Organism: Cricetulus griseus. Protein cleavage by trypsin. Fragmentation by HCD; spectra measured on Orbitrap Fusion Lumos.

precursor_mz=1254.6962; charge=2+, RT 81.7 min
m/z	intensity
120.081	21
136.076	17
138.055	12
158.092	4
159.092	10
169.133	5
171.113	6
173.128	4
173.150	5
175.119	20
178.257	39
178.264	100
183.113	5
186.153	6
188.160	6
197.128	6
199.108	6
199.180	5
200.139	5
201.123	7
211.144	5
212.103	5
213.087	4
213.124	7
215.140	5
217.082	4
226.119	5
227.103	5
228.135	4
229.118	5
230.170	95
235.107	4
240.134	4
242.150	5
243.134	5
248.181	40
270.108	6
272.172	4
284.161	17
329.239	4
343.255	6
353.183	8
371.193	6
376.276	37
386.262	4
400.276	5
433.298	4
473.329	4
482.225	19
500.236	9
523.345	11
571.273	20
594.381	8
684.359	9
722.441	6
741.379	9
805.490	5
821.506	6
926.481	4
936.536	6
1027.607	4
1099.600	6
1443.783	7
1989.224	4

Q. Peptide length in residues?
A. A total of 21 residues.

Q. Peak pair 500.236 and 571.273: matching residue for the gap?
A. It works out to 71.037, which fits alanine (A) (residue mass 71.037).

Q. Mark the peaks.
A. 376.276 is y1 +K[TMT6plex], 523.345 is y2 +F, 594.381 is y3 +A, 722.441 is y4 +Q, 821.506 is y5 +V, 936.536 is y6 +D, 1099.600 is y7 +Y, 213.124 is b2 +[Acetyl]-AV, 284.161 is b3 +A, 371.193 is b4 +S, 500.236 is b5 +E, 571.273 is b6 +A, 684.359 is b7 +L, 741.379 is b8 +G, 353.183 is b4-H2O, 482.225 is b5-H2O, 242.150 is int. ALG, 120.081 is imm(F), 136.076 is imm(Y), 230.170 is whole tag

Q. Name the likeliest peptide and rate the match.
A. [Acetyl]-AVASEALGLLVTELYDVQAFK[TMT6plex] - confident, 99%

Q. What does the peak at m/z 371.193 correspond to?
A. The signal at m/z 371.193 corresponds to b4, namely the first 4 residues (AVAS), charge 1+.

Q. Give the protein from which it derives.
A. Uridine 5'-monophosphate synthase (Umps, G3GSP0), residues 2 to 22.